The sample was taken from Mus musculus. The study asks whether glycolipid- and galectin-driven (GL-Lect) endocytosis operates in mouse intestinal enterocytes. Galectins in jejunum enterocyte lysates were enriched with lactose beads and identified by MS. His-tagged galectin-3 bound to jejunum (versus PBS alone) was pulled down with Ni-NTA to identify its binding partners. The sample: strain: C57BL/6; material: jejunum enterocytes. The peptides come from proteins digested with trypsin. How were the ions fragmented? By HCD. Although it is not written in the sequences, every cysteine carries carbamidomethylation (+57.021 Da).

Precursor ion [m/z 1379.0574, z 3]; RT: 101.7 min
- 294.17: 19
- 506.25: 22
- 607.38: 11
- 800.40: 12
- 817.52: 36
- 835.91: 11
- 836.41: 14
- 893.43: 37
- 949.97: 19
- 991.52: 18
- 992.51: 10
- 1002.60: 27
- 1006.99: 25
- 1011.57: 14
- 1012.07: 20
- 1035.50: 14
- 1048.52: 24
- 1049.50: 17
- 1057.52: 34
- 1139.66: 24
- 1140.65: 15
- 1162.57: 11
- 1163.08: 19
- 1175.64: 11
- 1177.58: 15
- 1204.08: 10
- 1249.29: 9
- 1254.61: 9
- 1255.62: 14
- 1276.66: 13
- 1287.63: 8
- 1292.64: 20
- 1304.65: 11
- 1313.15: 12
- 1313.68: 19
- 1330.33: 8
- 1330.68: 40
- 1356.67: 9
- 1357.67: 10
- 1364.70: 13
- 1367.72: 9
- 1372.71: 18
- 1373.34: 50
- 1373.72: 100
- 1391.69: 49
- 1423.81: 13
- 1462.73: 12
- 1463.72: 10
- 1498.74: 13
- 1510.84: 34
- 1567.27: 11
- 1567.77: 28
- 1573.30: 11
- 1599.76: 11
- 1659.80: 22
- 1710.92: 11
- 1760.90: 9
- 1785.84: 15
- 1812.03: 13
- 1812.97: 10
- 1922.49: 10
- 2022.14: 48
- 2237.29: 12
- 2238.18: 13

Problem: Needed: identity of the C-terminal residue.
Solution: The residue is lysine (K).

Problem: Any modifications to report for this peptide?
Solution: No, none to report.

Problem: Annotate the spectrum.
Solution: 607.38 y(5), 817.52 y(7), 1002.60 y(9), 1139.66 y(10), 1423.81 y(13), 1510.84 y(14), 1710.92 y(16), 1812.03 y(17), 2022.14 y(19), 1011.57 y(19) 2+, 1175.64 y(22) 2+, 294.17 b(2), 506.25 b(4), 991.52 b(8), 1177.58 b(9), 1276.66 b(10), 1391.69 b(11), 1462.73 b(12), 1599.76 b(13), 800.40 b(13) 2+, 835.91 b(14) 2+, 1785.84 b(15), 893.43 b(15) 2+, 949.97 b(16) 2+, 1006.99 b(17) 2+, 1057.52 b(18) 2+, 1162.57 b(20) 2+, 1313.15 b(23) 2+, 1356.67 b(24) 2+, 1498.74 b(27) 2+, 1567.27 b(28) 2+, 1659.80 b(30) 2+, 1048.52 b(18)-H2O 2+, 1254.61 b(22)-H2O 2+, 1304.65 b(23)-NH3 2+, 836.41 b(14) 2+ isotope, 1012.07 y(19) 2+ isotope, 1567.77 b(28) 2+ isotope

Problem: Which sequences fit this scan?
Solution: HRPDLCVIWVDAHADINTPLTTVSGNIHGQPLSFLIK
Match confidence: confident, 99%
Other candidates: nothing close

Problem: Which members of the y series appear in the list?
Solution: y5, y7, y9, y10, y13, y14, y16, y17, y19 and y22.